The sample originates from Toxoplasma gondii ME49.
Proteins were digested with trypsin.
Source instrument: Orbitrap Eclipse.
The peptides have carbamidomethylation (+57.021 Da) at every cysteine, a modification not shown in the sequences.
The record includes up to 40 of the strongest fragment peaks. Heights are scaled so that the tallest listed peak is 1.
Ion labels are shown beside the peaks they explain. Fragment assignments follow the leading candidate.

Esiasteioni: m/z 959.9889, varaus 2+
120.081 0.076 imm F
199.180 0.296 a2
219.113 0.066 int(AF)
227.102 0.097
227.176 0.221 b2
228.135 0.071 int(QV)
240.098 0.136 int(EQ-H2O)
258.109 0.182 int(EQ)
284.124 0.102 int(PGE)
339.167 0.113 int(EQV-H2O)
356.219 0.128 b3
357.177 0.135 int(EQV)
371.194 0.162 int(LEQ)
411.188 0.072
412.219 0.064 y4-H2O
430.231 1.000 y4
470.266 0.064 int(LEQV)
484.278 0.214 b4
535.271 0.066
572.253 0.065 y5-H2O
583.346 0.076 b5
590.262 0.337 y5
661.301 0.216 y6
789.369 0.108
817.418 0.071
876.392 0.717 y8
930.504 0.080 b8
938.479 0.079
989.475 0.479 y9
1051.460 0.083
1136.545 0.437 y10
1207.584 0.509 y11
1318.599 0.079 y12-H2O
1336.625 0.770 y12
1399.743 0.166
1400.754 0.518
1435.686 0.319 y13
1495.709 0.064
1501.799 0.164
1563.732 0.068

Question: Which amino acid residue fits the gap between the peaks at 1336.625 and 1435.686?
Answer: The gap amounts to 99.061; the matching residue is valine (V) at residue mass 99.068.

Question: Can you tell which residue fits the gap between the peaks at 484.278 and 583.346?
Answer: The interval measures 99.068 and matches valine (V), residue mass 99.068.

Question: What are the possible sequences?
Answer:
* LLEQVEAFLSQACPGEK [good, 90%]

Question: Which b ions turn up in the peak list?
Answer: b2, b3, b4, b5 and b8.

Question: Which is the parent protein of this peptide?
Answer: Uncharacterized protein (TGME49_229640, S8F075), residues 91 to 107.

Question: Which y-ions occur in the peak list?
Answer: y4, y5, y6, y8, y9, y10, y11, y12 and y13.

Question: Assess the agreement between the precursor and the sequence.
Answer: Theoretical m/z 959.9826; mass error +6.6 ppm.